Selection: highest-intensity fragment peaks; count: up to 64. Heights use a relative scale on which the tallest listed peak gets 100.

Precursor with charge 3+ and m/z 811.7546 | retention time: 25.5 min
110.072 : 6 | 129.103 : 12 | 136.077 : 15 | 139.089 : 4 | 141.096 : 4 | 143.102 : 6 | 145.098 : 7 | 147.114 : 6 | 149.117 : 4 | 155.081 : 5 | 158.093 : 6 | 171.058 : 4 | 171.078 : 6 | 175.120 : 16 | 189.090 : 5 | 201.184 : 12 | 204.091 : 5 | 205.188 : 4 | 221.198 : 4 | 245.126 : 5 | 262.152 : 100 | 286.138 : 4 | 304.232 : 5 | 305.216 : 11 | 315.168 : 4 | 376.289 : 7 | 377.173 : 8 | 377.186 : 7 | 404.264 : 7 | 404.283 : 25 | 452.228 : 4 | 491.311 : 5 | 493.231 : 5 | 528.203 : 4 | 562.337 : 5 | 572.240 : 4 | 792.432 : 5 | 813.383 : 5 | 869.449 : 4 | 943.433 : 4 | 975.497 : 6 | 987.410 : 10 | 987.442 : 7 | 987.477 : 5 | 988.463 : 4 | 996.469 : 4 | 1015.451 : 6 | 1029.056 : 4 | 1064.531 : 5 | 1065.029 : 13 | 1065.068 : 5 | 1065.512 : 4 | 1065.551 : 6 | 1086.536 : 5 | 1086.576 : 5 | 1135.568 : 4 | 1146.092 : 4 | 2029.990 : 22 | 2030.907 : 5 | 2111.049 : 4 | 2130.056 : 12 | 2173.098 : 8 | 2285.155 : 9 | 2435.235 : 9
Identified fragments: 175.120 = y1 +R, 262.152 = y2 +S, 377.173 = y3 +D, 189.090 = y3++, 987.442 = y9, 2029.990 = y19, 404.283 = b1 +(+304.21)-V, 491.311 = b2 +S, 792.432 = b5 +ATE, 1029.056 = b17++, 1086.576 = b18++ +D, 158.093 = y1-NH3, 245.126 = y2-NH3, 975.497 = b7-H2O, 376.289 = a1, 315.168 = int NSL, 305.216 = cleaved tag
Suggested sequence: (+304.21)-VSATENSLAIRPTPAEDDSR - 90%
Calculated mass: 2432.2450 Da
Error: -1.2 ppm
Neutral mass: 2432.242 Da

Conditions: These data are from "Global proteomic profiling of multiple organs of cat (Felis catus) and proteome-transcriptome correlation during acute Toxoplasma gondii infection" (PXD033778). Sampled organism(s): Felis catus. Recorded for this sample: time: 7 days post-infection. The peptides come from proteins digested with trypsin. The instrument was TripleTOF 5600.